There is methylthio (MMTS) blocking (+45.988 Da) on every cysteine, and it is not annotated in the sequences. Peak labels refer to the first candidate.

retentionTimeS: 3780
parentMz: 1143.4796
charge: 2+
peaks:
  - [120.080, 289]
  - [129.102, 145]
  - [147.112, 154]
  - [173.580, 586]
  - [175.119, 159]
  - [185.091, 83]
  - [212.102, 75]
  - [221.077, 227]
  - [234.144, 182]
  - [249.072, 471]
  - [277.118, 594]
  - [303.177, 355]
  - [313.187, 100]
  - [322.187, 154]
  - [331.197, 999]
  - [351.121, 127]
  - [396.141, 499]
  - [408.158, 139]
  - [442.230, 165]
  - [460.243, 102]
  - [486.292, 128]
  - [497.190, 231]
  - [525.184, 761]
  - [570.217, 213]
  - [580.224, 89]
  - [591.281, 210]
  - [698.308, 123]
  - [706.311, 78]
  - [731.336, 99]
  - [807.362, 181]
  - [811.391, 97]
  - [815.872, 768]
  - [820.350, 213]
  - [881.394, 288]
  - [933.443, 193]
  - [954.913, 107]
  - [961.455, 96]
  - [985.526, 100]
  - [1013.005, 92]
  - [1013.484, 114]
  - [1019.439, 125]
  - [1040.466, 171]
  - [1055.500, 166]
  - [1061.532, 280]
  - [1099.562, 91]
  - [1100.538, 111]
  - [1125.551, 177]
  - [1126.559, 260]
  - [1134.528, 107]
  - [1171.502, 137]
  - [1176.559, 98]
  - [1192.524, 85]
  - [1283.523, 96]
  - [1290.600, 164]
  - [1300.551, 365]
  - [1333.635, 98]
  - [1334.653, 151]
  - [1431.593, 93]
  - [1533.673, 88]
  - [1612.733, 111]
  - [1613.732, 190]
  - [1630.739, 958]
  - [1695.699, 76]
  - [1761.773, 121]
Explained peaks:
ion	m/z
imm(F)	120.080
y1-H2O	129.102
y1	147.112
internal-PS	185.091
internal-PN	212.102
a2	221.077
y2	234.144
b2	249.072
internal-FE	277.118
y3-H2O	313.187
y3	331.197
b3	396.141
internal-FEM	408.158
y4-H2O	442.230
y4	460.243
a4	497.190
b4	525.184
internal-PNEND	570.217
y5	591.281
internal-PNENDK	698.308
y6	706.311
y14-NH3 2+	807.362
y14 2+	815.872
y7	820.350
y15 2+	881.394
y8	933.443
y17 2+	1019.439
y9	1061.532
y10	1176.559
y11	1290.600
y13	1533.673
y14-H2O	1612.733
y14-H2O iso1	1613.732
y14	1630.739
b14	1695.699
y15	1761.773
Potential peptides:
1. CVFEMPNENDKLNDMEPSK [firm, 99%]
Elemental formula: C94H148N24O34S4; Precursor error: -1.1 ppm; Matched intensity: 69%; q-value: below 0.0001; Protein's organism: Mus musculus; Order taken from the database: C1-V2, N7-E8

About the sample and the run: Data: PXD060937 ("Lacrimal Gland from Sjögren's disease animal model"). Sample source (organism): Mus musculus. Sample conditions: material: lacrimal gland; strain: BALB/c; health: healthy control; time: 38 weeks of age; extract: urea lysate, S-Trap tryptic digest. Proteolysis: trypsin. Acquisition details: instrument Orbitrap Fusion ETD, fragmentation HCD.